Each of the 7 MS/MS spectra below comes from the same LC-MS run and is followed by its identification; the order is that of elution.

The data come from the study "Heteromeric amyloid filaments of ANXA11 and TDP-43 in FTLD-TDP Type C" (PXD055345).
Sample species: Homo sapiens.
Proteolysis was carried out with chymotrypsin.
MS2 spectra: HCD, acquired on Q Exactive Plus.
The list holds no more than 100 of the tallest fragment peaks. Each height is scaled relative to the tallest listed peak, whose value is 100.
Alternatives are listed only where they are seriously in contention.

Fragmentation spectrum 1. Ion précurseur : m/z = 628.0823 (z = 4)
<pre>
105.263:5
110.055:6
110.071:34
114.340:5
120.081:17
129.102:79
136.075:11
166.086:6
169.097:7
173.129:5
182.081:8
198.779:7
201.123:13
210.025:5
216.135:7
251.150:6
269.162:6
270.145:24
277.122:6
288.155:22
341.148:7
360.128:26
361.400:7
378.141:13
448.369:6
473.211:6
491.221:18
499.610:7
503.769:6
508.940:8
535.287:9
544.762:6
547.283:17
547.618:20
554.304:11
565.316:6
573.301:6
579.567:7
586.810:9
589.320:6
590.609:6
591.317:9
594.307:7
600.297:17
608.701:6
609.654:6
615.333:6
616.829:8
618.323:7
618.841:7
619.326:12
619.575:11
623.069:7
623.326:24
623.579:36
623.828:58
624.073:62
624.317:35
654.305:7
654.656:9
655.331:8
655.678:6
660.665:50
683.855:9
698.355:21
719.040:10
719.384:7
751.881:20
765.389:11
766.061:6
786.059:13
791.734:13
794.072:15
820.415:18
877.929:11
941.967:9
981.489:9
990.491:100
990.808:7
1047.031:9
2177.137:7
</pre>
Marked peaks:
m/z 166.09: y1 +F
m/z 618.84: y10²⁺
m/z 751.88: y12²⁺ +HE
m/z 820.42: y13²⁺ +H
m/z 547.28: y13³⁺
m/z 877.93: y14²⁺ +D
m/z 941.97: y15²⁺ +Q
m/z 990.49: y16²⁺ +P
m/z 660.67: y16³⁺
m/z 1047.03: y17²⁺ +I
m/z 698.36: y17³⁺
m/z 794.07: y20³⁺ +SSI
m/z 216.14: b2 +KS
m/z 503.77: b9²⁺
m/z 277.12: y2-NH3
m/z 981.49: y16-H2O²⁺
m/z 623.33: precursor-H2O⁴⁺
m/z 623.58: precursor-NH3⁴⁺
m/z 270.15: int(SSI-H2O)
m/z 288.16: int(SSI)
m/z 110.07: Imm-H
m/z 120.08: Imm-F
m/z 547.62: y13³⁺ 13C
m/z 623.83: precursor-NH3⁴⁺ 13C
Leading candidate: KSSIIPQDHHEVKRRQSSTQF with an M+1 precursor (confidence 99%)
Mods: none
Cleavages seen: 10 of 20
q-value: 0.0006
Organism: Homo sapiens
Order not fixed by the main ion series: S3-I4, H10-E11, V12-Q20

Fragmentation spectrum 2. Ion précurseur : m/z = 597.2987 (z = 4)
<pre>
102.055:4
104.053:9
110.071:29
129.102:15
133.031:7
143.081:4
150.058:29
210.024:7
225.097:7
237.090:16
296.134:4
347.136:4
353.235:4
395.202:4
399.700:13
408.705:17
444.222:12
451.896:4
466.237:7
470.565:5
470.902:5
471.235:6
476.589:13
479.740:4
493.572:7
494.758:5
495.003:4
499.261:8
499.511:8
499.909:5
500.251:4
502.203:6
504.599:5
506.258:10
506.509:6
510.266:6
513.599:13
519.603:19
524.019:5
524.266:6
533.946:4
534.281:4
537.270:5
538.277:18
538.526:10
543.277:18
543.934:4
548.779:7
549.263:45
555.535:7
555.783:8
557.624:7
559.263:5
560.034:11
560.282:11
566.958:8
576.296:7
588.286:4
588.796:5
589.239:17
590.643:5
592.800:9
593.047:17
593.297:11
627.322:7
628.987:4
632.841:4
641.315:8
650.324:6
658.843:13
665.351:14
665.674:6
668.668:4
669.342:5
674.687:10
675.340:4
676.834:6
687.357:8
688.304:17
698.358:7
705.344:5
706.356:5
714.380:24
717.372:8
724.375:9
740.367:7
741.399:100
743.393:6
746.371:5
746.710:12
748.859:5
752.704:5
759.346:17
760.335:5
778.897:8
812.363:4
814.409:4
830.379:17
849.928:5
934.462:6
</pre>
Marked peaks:
m/z 150.06: y1 +M
m/z 237.09: y2 +S
m/z 502.20: y5 +HAG
m/z 589.24: y6 +S
m/z 688.30: y7 +V
m/z 759.35: y8 +A
m/z 830.38: y9 +A
m/z 549.26: y15³⁺
m/z 741.40: b6
m/z 650.32: b10²⁺
m/z 714.38: b11²⁺ +K
m/z 476.59: b11³⁺
m/z 778.90: b12²⁺ +E
m/z 519.60: b12³⁺
m/z 814.41: b13²⁺ +A
m/z 543.28: b13³⁺
m/z 849.93: b14²⁺ +A
m/z 566.96: b14³⁺
m/z 628.99: b16³⁺ +VS
m/z 674.69: b17³⁺ +H
m/z 698.36: b18³⁺ +A
m/z 717.37: b19³⁺ +G
m/z 746.37: b20³⁺ +S
m/z 347.14: y4-H2O
m/z 812.36: y9-H2O
m/z 724.38: b6-NH3
m/z 641.32: b10-H2O²⁺
m/z 934.46: b16-NH3²⁺
m/z 592.80: precursor-H2O⁴⁺
m/z 593.05: precursor-NH3⁴⁺
m/z 143.08: int(AA)
m/z 225.10: int(SH)
m/z 296.13: int(SHA)
m/z 395.20: int(AVSH)
m/z 499.26: int(RIND)
m/z 559.26: int(IREC(cam))
m/z 102.06: Imm-E
m/z 104.05: Imm-M
m/z 110.07: Imm-H
m/z 593.30: precursor-NH3⁴⁺ 13C
m/z 746.71: b20³⁺ 13C
Leading candidate: NKRINDIREC(cam)KEAAVSHAGSM (confidence 99%)
Mods: carbamidomethylation on C10
Cleavages seen: 12 of 20
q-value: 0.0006
Organism: Homo sapiens
Order not fixed by the main ion series: N1-D6, I7-C10

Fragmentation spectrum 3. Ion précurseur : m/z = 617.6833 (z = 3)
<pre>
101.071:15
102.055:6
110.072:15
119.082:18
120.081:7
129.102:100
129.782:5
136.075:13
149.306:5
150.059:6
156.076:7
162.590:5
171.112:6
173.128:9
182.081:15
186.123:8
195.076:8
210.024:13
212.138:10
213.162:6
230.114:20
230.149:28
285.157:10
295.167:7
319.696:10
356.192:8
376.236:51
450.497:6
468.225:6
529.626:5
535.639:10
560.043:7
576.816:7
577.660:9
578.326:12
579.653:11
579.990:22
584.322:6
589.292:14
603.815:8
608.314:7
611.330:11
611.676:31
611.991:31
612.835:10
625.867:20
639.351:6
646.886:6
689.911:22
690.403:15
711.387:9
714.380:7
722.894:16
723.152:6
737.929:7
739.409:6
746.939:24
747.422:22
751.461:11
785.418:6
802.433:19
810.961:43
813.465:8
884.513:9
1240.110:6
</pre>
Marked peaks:
m/z 751.46: y6
m/z 376.24: y6²⁺
m/z 625.87: y11²⁺
m/z 689.91: y12²⁺ +K
m/z 746.94: y13²⁺ +N
m/z 810.96: y14²⁺ +Q
m/z 230.11: b2 +TQ
m/z 737.93: y13-H2O²⁺
m/z 611.68: precursor-NH3³⁺
m/z 101.07: Imm-Q
m/z 110.07: Imm-H
Leading candidate: TQQNKATLVDHGIRRL with an M+1 precursor (confidence 90%)
Mods: none
Cleavages seen: 5 of 15
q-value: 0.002
Organism: Homo sapiens
Order not fixed by the main ion series: T1-Q2, A6-D10, H11-L16

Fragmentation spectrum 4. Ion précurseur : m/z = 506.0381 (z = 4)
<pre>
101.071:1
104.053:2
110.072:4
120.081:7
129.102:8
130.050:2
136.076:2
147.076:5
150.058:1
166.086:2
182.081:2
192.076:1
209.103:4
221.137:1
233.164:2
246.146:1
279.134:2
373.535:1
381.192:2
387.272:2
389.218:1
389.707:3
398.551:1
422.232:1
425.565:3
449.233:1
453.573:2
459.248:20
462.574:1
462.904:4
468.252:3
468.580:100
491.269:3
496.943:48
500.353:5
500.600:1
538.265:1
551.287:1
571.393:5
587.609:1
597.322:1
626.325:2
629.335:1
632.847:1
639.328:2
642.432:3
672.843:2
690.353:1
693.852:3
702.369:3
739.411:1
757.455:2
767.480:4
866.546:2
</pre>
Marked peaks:
m/z 387.27: y3 +RVL
m/z 500.35: y4 +L
m/z 571.39: y5 +A
m/z 642.43: y6 +A
m/z 757.46: y7 +D
m/z 209.10: b2 +AH
m/z 597.32: b11²⁺
m/z 398.55: b11³⁺
m/z 632.85: b12²⁺ +A
m/z 422.23: b12³⁺
m/z 690.35: b13²⁺ +D
m/z 101.07: Imm-Q
m/z 110.07: Imm-H
Leading candidate: AHSKKQGKQEAADAALRVL (confidence 90%)
Mods: none
Cleavages seen: 7 of 18
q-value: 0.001
Organism: Homo sapiens
Order not fixed by the main ion series: A1-H2, S3-A11, R17-L19

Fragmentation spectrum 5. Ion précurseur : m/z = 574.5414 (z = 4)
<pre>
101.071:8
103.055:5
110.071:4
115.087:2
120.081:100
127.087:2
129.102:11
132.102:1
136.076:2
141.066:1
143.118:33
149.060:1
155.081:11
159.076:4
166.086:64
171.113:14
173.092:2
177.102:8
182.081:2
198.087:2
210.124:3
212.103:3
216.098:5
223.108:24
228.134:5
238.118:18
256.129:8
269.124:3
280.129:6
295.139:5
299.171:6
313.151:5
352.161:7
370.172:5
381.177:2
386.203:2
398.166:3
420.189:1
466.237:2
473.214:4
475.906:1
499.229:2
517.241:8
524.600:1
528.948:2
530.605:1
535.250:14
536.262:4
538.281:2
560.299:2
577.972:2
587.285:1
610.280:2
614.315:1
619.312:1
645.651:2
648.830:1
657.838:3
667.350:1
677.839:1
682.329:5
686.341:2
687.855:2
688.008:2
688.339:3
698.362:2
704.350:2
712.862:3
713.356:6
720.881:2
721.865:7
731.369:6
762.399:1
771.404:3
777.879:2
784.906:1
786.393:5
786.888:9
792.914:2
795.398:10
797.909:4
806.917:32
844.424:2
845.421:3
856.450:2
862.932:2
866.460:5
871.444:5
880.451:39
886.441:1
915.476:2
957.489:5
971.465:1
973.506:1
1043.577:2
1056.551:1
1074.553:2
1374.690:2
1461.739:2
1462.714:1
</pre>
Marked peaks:
m/z 166.09: y1 +F
m/z 223.11: y2 +G
m/z 280.13: y3 +G
m/z 381.18: y4 +T
m/z 535.25: y6 +PG
m/z 171.11: b2 +AV
m/z 299.17: b3 +Q
m/z 386.20: b4 +S
m/z 686.34: b7 +GDK
m/z 1043.58: b10 +TKK
m/z 720.88: b15²⁺
m/z 771.40: b16²⁺ +T
m/z 806.92: b17²⁺ +A
m/z 538.28: b17³⁺
m/z 880.45: b18²⁺ +F
m/z 957.49: b20²⁺ +PG
m/z 420.19: y5-H2O
m/z 517.24: y6-H2O
m/z 762.40: b16-H2O²⁺
m/z 797.91: b17-H2O²⁺
m/z 871.44: b18-H2O²⁺
m/z 143.12: a2
m/z 127.09: int(PG-CO)
m/z 141.07: int(GT-H2O)
m/z 155.08: int(PG)
m/z 159.08: int(GT)
m/z 173.09: int(TA)
m/z 198.09: int(QS-H2O)
m/z 216.10: int(QS)
m/z 228.13: int(VQ)
m/z 238.12: int(PGT-H2O)
m/z 256.13: int(PGT)
m/z 313.15: int(PGTG)
m/z 370.17: int(PGTGG)
m/z 398.17: int(PGAGD)
m/z 101.07: Imm-Q
m/z 120.08: Imm-F
Leading candidate: AVQSGDKTKKPGAGDTAFPGTGGF with an M+1 precursor (confidence 99%)
Mods: none
Cleavages seen: 13 of 23
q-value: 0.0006
Organism: Homo sapiens
Order not fixed by the main ion series: A1-V2, G5-K7, T8-K10, P11-D15, P19-G20

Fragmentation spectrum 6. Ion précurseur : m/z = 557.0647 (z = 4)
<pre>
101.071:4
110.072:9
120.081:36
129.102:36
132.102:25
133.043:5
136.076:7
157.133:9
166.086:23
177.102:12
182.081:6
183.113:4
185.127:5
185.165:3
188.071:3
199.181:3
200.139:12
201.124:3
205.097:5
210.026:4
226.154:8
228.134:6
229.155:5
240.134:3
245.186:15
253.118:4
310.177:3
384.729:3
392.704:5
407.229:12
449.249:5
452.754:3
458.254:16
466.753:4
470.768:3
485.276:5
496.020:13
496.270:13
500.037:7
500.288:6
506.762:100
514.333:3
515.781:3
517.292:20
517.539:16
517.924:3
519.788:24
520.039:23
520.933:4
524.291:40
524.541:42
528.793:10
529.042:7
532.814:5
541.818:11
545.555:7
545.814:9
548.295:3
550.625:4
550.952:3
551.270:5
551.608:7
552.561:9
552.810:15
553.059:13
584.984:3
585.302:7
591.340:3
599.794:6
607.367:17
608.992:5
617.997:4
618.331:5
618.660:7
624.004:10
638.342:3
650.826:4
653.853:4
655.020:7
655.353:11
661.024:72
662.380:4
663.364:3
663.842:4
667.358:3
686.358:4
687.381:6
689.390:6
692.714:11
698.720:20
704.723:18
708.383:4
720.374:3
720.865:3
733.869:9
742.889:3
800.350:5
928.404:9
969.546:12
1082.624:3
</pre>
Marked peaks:
m/z 132.10: y1 +L
m/z 245.19: y2 +L
m/z 514.33: y9²⁺
m/z 607.37: y11²⁺ +GE
m/z 500.04: y17⁴⁺
m/z 704.72: y18³⁺ +D
m/z 528.79: y18⁴⁺
m/z 384.73: b6²⁺
m/z 449.25: b7²⁺ +E
m/z 506.76: b8²⁺ +D
m/z 599.79: b10²⁺ +GE
m/z 663.84: b11²⁺ +K
m/z 585.30: b15³⁺
m/z 618.33: b16³⁺ +V
m/z 661.02: b17³⁺ +K
m/z 698.72: b18³⁺ +L
m/z 201.12: a2
m/z 552.56: precursor-H2O⁴⁺
m/z 552.81: precursor-NH3⁴⁺
m/z 500.29: y17⁴⁺ 13C
m/z 529.04: y18⁴⁺ 13C
m/z 553.06: precursor-NH3⁴⁺ 13C
m/z 618.66: b16³⁺ 13C
Leading candidate: IDRNLREDGEKAAREVKLL (confidence 99%)
Mods: none
Cleavages seen: 11 of 18
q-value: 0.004
Organism: Homo sapiens
Order not fixed by the main ion series: R3-R6, G9-E10, A12-E15

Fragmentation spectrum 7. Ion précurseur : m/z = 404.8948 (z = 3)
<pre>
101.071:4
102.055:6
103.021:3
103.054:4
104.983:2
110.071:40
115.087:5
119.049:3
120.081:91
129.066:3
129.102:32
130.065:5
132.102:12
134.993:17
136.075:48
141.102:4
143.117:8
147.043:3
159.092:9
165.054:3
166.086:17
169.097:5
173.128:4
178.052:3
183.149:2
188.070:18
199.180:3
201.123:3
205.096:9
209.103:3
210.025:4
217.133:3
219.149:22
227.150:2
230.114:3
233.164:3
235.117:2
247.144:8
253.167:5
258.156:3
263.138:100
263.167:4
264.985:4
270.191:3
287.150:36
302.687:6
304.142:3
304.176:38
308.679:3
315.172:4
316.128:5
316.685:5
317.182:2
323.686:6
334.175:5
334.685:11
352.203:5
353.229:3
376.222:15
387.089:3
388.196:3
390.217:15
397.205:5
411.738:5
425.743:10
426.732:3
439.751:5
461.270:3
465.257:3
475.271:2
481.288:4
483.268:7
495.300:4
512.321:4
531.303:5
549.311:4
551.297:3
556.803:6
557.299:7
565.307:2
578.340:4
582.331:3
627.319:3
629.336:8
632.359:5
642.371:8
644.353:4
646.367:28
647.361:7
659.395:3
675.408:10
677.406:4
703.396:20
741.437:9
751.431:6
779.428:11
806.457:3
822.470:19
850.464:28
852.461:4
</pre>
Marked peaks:
m/z 166.09: y1 +F
m/z 263.14: y2 +P
m/z 334.18: y3 +A
m/z 483.27: y8²⁺
m/z 556.80: y9²⁺ +F
m/z 247.14: b2 +VF
m/z 741.44: b6
m/z 439.75: b7²⁺ +H
m/z 475.27: b8²⁺ +A
m/z 219.15: a2
m/z 495.30: int(IRPQ)
m/z 101.07: Imm-Q
m/z 110.07: Imm-H
m/z 120.08: Imm-F
Leading candidate: VFIRPQHAPF with an M+1 precursor (confidence 99%)
Mods: none
Cleavages seen: 6 of 9
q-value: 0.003
Organism: Homo sapiens
Order not fixed by the main ion series: I3-Q6